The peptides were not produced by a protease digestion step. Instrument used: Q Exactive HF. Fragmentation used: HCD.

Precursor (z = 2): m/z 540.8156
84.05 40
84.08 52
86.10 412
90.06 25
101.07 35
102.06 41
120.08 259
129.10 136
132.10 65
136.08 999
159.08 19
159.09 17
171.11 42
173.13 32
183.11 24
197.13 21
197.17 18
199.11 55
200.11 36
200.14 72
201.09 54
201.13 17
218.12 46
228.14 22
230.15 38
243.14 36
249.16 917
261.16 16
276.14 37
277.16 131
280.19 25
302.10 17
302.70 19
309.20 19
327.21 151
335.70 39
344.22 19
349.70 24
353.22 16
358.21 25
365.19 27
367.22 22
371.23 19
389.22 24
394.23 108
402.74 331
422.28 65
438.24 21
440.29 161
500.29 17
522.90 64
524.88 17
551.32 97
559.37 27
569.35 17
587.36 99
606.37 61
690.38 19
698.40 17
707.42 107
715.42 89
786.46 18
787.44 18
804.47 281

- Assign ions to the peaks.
  90.06: y1
218.12: y2
365.19: y3
606.37: y5
707.42: y6
804.47: y7
402.74: y7++
277.16: b2
200.11: y2-H2O
201.09: y2-NH3
690.38: y6-NH3
786.46: y7-H2O
787.44: y7-NH3
394.23: y7-NH3++
249.16: a2
171.11: int. PT-CO
199.11: int. PT
230.15: int. TK
261.16: int. LF
276.14: int. FQ
309.20: int. PTK-H2O
327.21: int. PTK
389.22: int. LFQ
440.29: int. LPTK
587.36: int. PTKLF
715.42: int. PTKLFQ
84.05: immonium Q-NH3
84.08: immonium K-NH3
86.10: immonium L/I
101.07: immonium Q
120.08: immonium F
136.08: immonium Y

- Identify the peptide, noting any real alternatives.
  YLPTKLFQA (confident, 99%)

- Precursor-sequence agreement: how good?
  By calculation the m/z is 540.8080, which means an error of +14.0 ppm.

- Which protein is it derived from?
  Phosphorylase b kinase regulatory subunit alpha, skeletal muscle isoform (PHKA1, P46020), residues 717 to 725.

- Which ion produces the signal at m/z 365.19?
  That's y3 at m/z 365.19, in other words the last 3 residues (FQA), charge 1+.